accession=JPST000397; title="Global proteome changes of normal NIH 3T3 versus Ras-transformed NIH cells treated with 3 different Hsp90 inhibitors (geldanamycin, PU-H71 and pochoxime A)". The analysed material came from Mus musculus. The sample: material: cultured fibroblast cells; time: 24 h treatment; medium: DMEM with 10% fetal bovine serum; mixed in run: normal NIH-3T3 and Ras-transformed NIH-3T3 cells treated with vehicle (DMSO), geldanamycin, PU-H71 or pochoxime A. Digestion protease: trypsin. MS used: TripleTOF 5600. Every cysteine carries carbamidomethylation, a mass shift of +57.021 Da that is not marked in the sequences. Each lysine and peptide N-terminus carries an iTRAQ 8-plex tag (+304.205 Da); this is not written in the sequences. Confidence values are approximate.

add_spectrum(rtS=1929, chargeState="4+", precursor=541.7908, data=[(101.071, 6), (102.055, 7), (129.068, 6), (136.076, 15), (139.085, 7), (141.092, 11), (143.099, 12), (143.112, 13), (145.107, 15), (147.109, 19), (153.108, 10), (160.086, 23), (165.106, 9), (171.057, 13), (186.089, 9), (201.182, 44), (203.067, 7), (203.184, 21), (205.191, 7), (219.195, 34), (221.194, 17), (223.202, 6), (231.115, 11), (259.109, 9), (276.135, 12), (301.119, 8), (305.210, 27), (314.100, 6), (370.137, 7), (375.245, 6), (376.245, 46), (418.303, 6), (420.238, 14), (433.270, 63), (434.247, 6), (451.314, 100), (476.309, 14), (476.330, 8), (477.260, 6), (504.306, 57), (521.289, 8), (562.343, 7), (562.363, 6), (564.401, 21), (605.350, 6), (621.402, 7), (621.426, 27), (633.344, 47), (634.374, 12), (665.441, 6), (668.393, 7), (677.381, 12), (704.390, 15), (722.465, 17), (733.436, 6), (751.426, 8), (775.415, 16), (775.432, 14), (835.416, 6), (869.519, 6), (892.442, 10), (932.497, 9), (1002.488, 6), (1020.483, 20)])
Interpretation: AGAESDGQFQFTGIK (0.99)
Monoisotopic mass: 2163.1422 Da
Precursor mass error: -3.7 ppm
Intensity explained: 50%
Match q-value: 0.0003
Source protein: ATP synthase F(0) complex subunit k, mitochondrial (Atp5mk, Q78IK2)
Position in protein: 2-16
Assigned peaks:
- 101.07: immonium Q
- 102.06: immonium E
- 203.07: int SD
- 276.14: int QF
- 305.21: intact tag
- 376.25: b1
- 433.27: b2
- 451.31: y1
- 476.31: a3
- 504.31: b3
- 564.40: y2
- 605.35: a4
- 621.43: y3
- 633.34: b4
- 722.47: y4
- 835.42: b6
- 869.52: y5
- 892.44: b7
- 1002.49: b8-H2O
- 1020.48: b8